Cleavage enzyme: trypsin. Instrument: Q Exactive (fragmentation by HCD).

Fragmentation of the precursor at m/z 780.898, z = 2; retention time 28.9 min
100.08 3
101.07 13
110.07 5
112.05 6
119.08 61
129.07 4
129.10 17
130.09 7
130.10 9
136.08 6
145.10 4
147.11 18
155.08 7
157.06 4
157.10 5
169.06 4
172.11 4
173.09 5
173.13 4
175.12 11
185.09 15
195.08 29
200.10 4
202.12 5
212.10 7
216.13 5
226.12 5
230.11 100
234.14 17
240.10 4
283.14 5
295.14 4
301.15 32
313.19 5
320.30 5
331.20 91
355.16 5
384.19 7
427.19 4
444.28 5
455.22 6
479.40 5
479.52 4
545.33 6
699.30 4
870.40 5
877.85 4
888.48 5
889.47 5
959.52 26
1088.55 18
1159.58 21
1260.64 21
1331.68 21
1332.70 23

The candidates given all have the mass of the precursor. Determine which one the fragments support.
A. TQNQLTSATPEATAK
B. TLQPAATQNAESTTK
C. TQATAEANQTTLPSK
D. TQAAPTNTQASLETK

Selected: C, TQATAEANQTTLPSK. Matched b and y ions stand at 3 for A, 1 for B, 13 for C and 5 for D.

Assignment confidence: confident, 99%
Explained peaks: 230.11 b2, 331.20 y3, 301.15 b3, 959.52 y9, 1331.68 y13, 1260.64 y12, 1159.58 y11, 147.11 y1, 1088.55 y10, 129.10 y1-18, 234.14 y2, 185.09 int(PS), 101.07 imm(Q), 155.08 int(AT-18), 130.09 y1-17, 384.19 b4-18, 212.10 b2-18, 545.33 y5, 455.22 b5-18, 202.12 a2, 313.19 y3-18, 889.47 y8+i, 444.28 y4, 173.09 int(AT), 888.48 y8, 283.14 b3-18, 157.10 int(PS-28), 216.13 y2-18, 145.10 int(AT-28), 172.11 int(QA-28), 200.10 int(QA)